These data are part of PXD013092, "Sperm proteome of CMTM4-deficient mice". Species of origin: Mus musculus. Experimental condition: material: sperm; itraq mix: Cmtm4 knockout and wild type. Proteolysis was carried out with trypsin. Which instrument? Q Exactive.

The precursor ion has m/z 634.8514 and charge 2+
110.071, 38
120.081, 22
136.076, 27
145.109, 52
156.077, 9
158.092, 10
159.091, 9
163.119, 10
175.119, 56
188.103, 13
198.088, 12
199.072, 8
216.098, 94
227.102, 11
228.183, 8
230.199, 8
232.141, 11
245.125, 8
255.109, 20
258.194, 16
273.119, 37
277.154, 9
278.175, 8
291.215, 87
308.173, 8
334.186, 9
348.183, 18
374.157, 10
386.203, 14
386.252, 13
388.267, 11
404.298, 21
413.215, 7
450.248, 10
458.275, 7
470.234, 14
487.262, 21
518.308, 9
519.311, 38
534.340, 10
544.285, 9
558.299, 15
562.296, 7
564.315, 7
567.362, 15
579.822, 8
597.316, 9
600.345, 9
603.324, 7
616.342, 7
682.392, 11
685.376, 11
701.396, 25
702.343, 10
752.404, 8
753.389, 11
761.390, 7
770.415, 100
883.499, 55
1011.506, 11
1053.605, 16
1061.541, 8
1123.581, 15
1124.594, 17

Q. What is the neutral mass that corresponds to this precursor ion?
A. The m/z less the proton mass (1.00728), all multiplied by 2, is 1267.688 Da.

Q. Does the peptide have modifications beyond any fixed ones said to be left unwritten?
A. Yes. Modification list: an iTRAQ 4-plex tag on the N-terminus and an iTRAQ 4-plex tag on K8.

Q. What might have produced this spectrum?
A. [iTRAQ4plex]-LEAEDYLK[iTRAQ4plex], confident, 99%

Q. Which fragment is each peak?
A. 291.22 -> y1 | 404.30 -> y2 | 567.36 -> y3 | 682.39 -> y4 | 1011.51 -> y7 | 258.19 -> b1 | 458.28 -> b3 | 702.34 -> b5 | 230.20 -> a1 | 136.08 -> immonium Y | 145.11 -> whole tag

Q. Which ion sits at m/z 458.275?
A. For m/z 458.275, the assignment is b3: the first 3 residues (LEA), charge 1+.

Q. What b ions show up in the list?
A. b1, b3 and b5.

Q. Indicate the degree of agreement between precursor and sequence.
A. The error is -1.7 ppm relative to the theoretical m/z of 634.8525.

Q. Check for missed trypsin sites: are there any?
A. Count: 0.